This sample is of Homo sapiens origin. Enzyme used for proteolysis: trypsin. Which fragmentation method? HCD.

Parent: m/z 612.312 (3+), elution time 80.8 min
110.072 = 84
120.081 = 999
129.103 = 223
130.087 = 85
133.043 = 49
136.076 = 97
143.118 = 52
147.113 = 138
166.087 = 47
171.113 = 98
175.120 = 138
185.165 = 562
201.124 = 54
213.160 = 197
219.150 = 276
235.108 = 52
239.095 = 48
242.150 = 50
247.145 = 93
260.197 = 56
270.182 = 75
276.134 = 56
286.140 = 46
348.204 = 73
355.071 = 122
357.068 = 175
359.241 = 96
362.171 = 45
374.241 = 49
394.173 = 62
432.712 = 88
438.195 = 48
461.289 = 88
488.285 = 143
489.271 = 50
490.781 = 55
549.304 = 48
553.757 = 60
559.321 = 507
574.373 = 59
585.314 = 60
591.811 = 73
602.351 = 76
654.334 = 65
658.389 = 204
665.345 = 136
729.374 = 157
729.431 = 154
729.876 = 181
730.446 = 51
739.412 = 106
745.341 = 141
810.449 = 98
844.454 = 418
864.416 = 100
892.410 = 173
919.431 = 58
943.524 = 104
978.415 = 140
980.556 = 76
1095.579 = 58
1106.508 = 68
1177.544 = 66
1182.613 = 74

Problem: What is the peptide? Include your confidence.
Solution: VRNNTC[+57.0215]FVDAVAELAR (secure)

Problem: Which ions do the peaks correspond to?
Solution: 120.081 (Imm-F), 559.321 (y5), 844.454 (y8), 219.150 (internal-FV-CO), 658.389 (y6), 892.410 (b7), 729.431 (y7), 488.285 (y4), 745.341 (b6), 175.120 (y1), 943.524 (y9), 864.416 (a7), 171.113 (internal-AV), 359.241 (y3), 247.145 (internal-FV), 1106.508 (b9), 1177.544 (b10), 585.314 (b5), 553.757 (b9^2), 143.118 (internal-AV-CO), 242.150 (internal-AVA), 133.043 (Imm-C(cam)), 438.195 (b7-NH3^2), 286.140 (internal-VDA), 362.171 (internal-FVD)

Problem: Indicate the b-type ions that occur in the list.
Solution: b5, b6, b7, b9 and b10.

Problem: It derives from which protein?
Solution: Protein-arginine deiminase type-3 (PADI3, Q9ULW8), residues 313 to 328.

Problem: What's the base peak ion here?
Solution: The peak at m/z 120.081 belongs to Imm-F, i.e. the immonium ion of phenylalanine.

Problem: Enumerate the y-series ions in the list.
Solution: y1, y3, y4, y5, y6, y7, y8 and y9.